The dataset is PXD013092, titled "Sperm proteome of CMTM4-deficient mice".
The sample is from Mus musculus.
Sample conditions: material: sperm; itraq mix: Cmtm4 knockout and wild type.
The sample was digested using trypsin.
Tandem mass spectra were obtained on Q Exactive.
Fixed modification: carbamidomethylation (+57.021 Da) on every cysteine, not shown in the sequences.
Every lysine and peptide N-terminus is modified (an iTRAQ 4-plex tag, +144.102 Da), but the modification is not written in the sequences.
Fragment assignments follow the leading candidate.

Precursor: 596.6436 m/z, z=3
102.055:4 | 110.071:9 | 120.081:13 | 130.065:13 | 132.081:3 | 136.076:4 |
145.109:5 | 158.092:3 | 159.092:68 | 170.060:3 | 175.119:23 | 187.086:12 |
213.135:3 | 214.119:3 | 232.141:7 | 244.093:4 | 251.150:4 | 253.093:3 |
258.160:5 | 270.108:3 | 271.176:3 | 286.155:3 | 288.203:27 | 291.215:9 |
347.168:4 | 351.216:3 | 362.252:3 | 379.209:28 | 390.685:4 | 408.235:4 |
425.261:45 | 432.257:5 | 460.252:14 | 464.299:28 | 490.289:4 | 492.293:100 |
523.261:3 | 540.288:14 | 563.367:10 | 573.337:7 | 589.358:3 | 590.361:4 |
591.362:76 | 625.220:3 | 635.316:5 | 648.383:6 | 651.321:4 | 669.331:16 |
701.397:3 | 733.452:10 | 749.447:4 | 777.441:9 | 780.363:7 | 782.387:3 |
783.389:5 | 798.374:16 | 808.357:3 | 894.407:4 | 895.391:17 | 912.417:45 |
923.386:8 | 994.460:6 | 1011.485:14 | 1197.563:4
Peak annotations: 175.119: y1 +R | 288.203: y2 +L | 425.261: y3 +H | 213.135: y3 2+ | 540.288: y4 +D | 669.331: y5 +E | 798.374: y6 +E | 912.417: y7 +N | 1011.485: y8 +V | 1197.563: y9 +W | 232.141: b1 +S | 379.209: b2 +F | 492.293: b3 +L | 591.362: b4 +V | 777.441: b5 +W | 158.092: y1-NH3 | 271.176: y2-NH3 | 408.235: y3-NH3 | 523.261: y4-NH3 | 651.321: y5-H2O | 780.363: y6-H2O | 390.685: y6-H2O 2+ | 894.407: y7-H2O | 895.391: y7-NH3 | 994.460: y8-NH3 | 351.216: a2 | 464.299: a3 | 563.367: a4 | 749.447: a5 | 214.119: VN internal | 244.093: NE internal | 251.150: HL internal | 253.093: DH internal | 258.160: VW-CO internal | 286.155: VW internal | 102.055: imm. E | 110.071: imm. H | 120.081: imm. F | 159.092: imm. W | 145.109: intact tag
Plausible peptides:
- SFLVWVNEEDHLR - secure
Chemical formula: C79[13C]3H122N21[15N]O23
Theoretical neutral mass: 1786.9124 Da
Mass error: -1.9 ppm
Share of listed intensity explained: 82%
Protein's organism: Mus musculus